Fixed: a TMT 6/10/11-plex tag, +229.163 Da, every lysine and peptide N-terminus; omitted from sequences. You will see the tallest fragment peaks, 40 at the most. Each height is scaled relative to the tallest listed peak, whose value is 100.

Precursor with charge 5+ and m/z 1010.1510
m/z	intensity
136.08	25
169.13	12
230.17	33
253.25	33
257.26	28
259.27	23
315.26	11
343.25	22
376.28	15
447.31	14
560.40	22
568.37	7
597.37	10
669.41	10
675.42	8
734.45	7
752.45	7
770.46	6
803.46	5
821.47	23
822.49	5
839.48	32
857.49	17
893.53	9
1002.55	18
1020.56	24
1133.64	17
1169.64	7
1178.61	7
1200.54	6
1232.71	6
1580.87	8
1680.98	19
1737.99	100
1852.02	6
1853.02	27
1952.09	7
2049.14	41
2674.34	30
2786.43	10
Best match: LPAGTTSYLVNQDDEEDLRLVDLVIPVNGPGKFEAFDLAK (prob. 0.90)
Chemical formula: C220[13C]12H368N51[15N]3O70 | Theoretical neutral mass: 5045.7210 Da | Precursor error: -0.5 ppm | Share of listed intensity explained: 65% | Backbone bonds with an ion: 18 of 39 | Stretches of unproven order: P2-G4, N11-D22, L23-N28, P30-K32, F33-E34
Assignments:
| m/z | ion |
|---|---|
| 136.08 | Imm-Y |
| 230.17 | intact tag |
| 315.26 | a1 |
| 343.25 | b1 |
| 376.28 | y1 |
| 447.31 | y2 |
| 560.40 | y3 |
| 568.37 | b4 |
| 669.41 | b5 |
| 675.42 | y4 |
| 752.45 | b6-H2O |
| 770.46 | b6 |
| 822.49 | y5 |
| 839.48 | b7-H2O |
| 857.49 | b7 |
| 893.53 | y6 |
| 1002.55 | b8-H2O |
| 1020.56 | b8 |
| 1133.64 | b9 |
| 1169.64 | y8 |
| 1232.71 | b10 |
| 1680.98 | y11 |
| 1737.99 | y12 |
| 2674.34 | b22 |

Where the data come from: This one is from Lathyrus oleraceus subsp. oleraceus. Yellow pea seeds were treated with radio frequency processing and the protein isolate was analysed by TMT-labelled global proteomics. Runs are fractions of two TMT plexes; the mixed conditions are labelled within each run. Conditions of this sample: material: seed protein isolate. Proteins were subjected to digestion with trypsin. Instrument: Q Exactive.